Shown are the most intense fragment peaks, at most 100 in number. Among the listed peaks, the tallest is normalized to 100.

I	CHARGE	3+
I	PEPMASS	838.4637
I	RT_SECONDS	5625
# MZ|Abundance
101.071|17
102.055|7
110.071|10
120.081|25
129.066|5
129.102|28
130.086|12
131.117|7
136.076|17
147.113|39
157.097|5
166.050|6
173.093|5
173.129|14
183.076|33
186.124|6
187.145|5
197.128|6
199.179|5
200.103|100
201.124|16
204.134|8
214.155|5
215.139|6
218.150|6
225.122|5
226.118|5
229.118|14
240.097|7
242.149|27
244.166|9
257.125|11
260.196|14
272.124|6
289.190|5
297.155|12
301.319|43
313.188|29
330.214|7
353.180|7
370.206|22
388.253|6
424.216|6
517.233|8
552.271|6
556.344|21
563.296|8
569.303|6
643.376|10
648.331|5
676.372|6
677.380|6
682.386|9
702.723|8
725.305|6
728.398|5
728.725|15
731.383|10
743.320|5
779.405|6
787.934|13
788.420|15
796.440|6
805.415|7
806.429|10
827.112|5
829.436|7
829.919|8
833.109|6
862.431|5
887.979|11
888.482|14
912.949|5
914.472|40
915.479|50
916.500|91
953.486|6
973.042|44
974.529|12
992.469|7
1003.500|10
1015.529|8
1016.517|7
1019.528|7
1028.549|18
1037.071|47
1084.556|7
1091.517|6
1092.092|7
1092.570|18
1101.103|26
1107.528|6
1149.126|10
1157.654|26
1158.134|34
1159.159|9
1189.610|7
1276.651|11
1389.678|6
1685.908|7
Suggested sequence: AQLQQLGVTLSMTRTELSPAQIK - confident
Mods: none | Elemental formula: C108H189N31O35S | Precursor error: +0.4 ppm | Matched intensity: 57% | Bond coverage: 13 of 22 | Protein match: Nuclear pore complex protein Nup54 (Nup54, Q8BTS4) | Location: 275-297 | Stretches of unproven order: A1-Q2, V8-T9, S11-L17, P19-A20
Annotation: imm. Q = 101.071, imm. E = 102.055, y1-H2O = 129.102, y1-NH3 = 130.086, y1 = 147.113, internal-GV = 157.097, internal-VT-CO = 173.129, b2-NH3 = 183.076, internal-TL-CO = 187.145, internal-TL-H2O = 197.128, b2 = 200.103, internal-VT = 201.124, internal-QL-CO = 214.155, internal-TL = 215.139, internal-QL = 242.149, internal-QQ = 257.125, y2 = 260.196, internal-PAQ = 297.155, b3 = 313.188, internal-QLQ = 370.206, y3 = 388.253, b4-NH3 = 424.216, b5-NH3 = 552.271, y5 = 556.344, b5 = 569.303, y6 = 643.376, b6 = 682.386, y13 2+ = 731.383, y14 2+ = 787.934, b15-NH3 2+ = 806.429, y16 2+ = 887.979, y16 2+ 13C = 888.482, y17 2+ = 916.500, y18 2+ = 973.042, b19-NH3 2+ = 1019.528, y19-NH3 2+ = 1028.549, y19 2+ = 1037.071, y20-H2O 2+ = 1092.092, y20 2+ = 1101.103, y21-NH3 2+ = 1149.126, y21 2+ = 1157.654

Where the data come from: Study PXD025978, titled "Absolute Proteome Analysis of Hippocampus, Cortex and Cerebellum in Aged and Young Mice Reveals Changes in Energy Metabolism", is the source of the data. In terms of species, the sample is from Mus musculus. Recorded for this sample: strain: C57BL/10J; extract: SDS lysate, MED FASP LysC and trypsin digest. Protease for the digest: trypsin. Instrument: Q Exactive HF, HCD.